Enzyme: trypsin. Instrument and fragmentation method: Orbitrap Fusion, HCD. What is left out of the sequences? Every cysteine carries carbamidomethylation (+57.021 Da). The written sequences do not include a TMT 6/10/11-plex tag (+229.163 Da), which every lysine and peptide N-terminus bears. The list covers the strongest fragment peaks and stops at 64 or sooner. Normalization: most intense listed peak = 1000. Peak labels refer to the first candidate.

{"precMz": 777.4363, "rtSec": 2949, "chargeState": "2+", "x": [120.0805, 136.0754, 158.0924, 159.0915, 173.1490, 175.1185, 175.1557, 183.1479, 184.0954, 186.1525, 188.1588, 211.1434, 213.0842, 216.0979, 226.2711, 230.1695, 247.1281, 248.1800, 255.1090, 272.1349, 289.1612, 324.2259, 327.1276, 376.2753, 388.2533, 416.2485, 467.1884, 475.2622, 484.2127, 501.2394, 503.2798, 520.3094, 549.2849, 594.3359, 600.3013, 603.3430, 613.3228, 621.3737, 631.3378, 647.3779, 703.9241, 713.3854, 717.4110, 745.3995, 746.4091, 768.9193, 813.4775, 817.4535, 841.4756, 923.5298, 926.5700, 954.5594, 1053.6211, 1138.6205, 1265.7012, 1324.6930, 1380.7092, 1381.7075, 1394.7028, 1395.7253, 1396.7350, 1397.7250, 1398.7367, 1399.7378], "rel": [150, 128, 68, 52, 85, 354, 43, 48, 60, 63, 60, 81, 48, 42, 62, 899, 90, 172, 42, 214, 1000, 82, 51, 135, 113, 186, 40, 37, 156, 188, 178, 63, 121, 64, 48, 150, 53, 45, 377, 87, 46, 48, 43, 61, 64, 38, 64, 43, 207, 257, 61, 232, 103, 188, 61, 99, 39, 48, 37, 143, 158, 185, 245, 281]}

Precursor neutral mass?
1552.858 Da = 2 × (m/z − 1.00728).

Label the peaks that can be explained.
175.12,y1
289.16,y2
501.24,y4
713.39,y6
923.53,y8
1138.62,y10
416.25,b1
503.28,b2
631.34,b3
841.48,b5
954.56,b6
1053.62,b7
1265.70,b9
158.09,y1-NH3
272.13,y2-NH3
484.21,y4-NH3
613.32,b3-H2O
388.25,a1
603.34,a3
813.48,a5
768.92,prec-NH3++
183.15,PL-CO internal
211.14,PL internal
213.08,PD internal
216.10,SQ internal
324.23,PLL internal
327.13,PDN internal
159.09,imm(W)
230.17,cleaved tag

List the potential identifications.
WSQPLLVPDNR
Estimated probability: 99%

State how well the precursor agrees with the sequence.
m/z (calc) = 777.4355; error = +1.0 ppm.

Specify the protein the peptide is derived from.
EH domain-containing protein 2 (EHD2, Q9NZN4), residues 258 to 268.

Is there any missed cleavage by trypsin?
No site was missed.